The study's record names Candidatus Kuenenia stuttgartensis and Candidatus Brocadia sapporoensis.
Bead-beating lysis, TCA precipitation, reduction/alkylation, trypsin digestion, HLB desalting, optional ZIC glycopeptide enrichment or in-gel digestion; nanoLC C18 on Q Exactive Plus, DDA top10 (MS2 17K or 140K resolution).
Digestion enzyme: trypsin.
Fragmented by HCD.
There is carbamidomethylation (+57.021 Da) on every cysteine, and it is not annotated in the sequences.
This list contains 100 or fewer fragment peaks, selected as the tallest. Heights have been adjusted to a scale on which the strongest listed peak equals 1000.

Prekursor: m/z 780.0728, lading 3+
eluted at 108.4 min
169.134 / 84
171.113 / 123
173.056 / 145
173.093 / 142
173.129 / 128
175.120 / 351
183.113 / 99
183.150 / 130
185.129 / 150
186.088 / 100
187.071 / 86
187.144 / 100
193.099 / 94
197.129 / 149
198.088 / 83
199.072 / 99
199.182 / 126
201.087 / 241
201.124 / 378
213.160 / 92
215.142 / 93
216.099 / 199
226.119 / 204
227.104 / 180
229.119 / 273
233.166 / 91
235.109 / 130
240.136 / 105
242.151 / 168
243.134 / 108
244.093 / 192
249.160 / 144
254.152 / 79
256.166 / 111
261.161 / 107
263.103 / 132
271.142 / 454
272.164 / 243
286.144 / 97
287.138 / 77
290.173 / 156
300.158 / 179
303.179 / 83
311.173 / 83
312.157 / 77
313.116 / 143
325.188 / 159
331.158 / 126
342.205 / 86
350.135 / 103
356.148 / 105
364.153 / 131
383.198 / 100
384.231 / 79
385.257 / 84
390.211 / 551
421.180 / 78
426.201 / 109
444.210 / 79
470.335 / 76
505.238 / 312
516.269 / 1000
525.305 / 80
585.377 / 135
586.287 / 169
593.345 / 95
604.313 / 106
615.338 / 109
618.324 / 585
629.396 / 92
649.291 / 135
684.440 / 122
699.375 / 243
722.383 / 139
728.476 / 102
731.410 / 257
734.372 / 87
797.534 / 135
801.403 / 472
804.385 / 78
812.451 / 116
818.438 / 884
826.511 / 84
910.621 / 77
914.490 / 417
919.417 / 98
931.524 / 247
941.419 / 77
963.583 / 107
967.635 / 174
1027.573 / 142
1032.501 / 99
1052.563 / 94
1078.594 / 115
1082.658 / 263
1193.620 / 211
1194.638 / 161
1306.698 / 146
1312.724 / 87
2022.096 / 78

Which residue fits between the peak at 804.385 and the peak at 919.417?
Peak-to-peak difference 115.032; matches aspartate (D), residue mass 115.027.

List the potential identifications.
AAQIGYEADIIDFLSLIDSQR
ID confidence: confident

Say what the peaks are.
y1: 175.120
y2: 303.179
y3: 390.211
y4: 505.238
y5: 618.324
y6: 731.410
y7: 818.438
y8: 931.524
y9: 1078.594
y10: 1193.620
y11: 1306.698
b3: 271.142
b6: 604.313
b8: 804.385
b9: 919.417
b10: 1032.501
y8-NH3: 914.490
internal ADI: 300.158
internal DII: 342.205
internal GYE: 350.135
internal YEA: 364.153
internal IDSQ: 444.210

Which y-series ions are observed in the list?
y1, y2, y3, y4, y5, y6, y7, y8, y9, y10 and y11.